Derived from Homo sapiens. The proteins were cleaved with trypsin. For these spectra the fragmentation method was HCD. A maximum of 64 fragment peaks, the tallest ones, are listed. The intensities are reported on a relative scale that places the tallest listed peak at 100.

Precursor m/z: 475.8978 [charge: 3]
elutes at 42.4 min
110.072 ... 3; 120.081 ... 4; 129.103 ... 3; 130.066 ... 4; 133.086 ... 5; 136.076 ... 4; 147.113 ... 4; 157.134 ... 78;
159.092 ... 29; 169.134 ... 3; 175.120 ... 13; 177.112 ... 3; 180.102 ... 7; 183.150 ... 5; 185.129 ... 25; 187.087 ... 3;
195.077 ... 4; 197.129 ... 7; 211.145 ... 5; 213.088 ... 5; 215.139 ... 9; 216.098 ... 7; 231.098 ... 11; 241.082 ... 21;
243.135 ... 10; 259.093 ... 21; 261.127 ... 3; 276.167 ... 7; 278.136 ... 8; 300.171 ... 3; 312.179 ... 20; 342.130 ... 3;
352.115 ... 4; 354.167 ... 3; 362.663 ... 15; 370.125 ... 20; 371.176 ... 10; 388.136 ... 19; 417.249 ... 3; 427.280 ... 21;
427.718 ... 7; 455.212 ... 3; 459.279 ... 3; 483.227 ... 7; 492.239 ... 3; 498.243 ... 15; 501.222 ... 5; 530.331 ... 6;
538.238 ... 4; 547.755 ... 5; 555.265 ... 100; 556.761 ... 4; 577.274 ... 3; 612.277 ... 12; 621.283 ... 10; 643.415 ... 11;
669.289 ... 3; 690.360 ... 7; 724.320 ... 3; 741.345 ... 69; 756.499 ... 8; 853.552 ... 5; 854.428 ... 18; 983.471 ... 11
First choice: ALQ[Deamidated]EELWGGEHR (very high)
Modified residues: deamidation on Q3
Observed mass: 1424.672 Da
Order not fixed by the main ion series: A1-L2, G9-E10
Fragment ions:
555.265: y5
157.134: a2
741.345: y6
159.092: immonium W
185.129: b2
241.082: internal Q[Deamidated]E-H2O
259.093: internal Q[Deamidated]E
312.179: y2
370.125: internal Q[Deamidated]EE-H2O
388.136: internal Q[Deamidated]EE
854.428: y7
498.243: y4
362.663: y6-NH3²⁺
175.120: y1
612.277: y10-H2O²⁺
231.098: internal Q[Deamidated]E-CO
983.471: y8
371.176: y6²⁺
621.283: y10²⁺
243.135: internal LQ[Deamidated]
215.139: internal LQ[Deamidated]-CO
278.136: y5²⁺
427.718: y7²⁺
547.755: y9-H2O²⁺
501.222: internal LQ[Deamidated]EE
556.761: y9²⁺
538.238: y5-NH3
492.239: y8²⁺
300.171: internal LW
724.320: y6-NH3
110.072: immonium H